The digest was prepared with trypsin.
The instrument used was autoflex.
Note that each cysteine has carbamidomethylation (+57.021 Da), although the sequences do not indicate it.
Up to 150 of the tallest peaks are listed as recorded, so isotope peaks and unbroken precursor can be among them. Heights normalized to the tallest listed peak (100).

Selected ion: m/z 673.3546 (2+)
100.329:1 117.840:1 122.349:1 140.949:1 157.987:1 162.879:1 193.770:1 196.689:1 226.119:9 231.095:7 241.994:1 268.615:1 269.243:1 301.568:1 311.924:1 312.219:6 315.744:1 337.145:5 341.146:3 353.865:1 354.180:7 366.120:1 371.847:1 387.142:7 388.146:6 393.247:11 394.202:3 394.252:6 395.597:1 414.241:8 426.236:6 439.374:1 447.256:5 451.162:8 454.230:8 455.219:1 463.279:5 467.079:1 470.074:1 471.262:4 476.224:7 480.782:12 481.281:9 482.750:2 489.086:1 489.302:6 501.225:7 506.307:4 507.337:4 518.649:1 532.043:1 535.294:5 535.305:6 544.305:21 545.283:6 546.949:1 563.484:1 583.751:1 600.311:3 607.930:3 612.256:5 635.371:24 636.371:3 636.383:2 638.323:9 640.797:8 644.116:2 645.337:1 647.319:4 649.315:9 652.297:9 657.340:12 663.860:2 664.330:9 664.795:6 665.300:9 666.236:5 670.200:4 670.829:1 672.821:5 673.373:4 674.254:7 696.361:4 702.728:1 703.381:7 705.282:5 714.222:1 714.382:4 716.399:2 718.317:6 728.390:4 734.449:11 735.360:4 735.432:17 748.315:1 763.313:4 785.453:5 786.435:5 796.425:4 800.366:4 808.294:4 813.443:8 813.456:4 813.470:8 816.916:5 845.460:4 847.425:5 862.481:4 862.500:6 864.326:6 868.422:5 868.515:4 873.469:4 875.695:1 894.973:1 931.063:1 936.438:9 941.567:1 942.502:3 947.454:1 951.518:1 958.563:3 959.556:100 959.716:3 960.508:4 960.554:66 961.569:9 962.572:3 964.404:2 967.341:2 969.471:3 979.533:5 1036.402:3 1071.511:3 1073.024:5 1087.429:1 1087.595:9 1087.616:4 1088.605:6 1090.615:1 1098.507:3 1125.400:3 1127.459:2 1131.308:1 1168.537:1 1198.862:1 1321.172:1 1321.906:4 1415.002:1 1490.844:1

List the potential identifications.
EEQPQVELFVK (prob. 99%)

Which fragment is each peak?
  393.247 y3
  635.371 y5
  734.449 y6
  862.500 y7
  959.556 y8
  1087.616 y9
  544.305 y9^2+
  387.142 b3
  612.256 b5
  489.302 y4-NH3
  845.460 y7-NH3
  535.305 y9-H2O^2+
  600.311 y10-NH3^2+
  936.438 b8-NH3
  231.095 a2
  454.230 internal-PQVE
  714.382 internal-PQVELF
  394.252 y3 iso1
  636.371 y5 iso1
  960.554 y8 iso1

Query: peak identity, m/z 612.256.
m/z 612.256 is identified as b5, representing the first 5 residues (EEQPQ), charge 1+.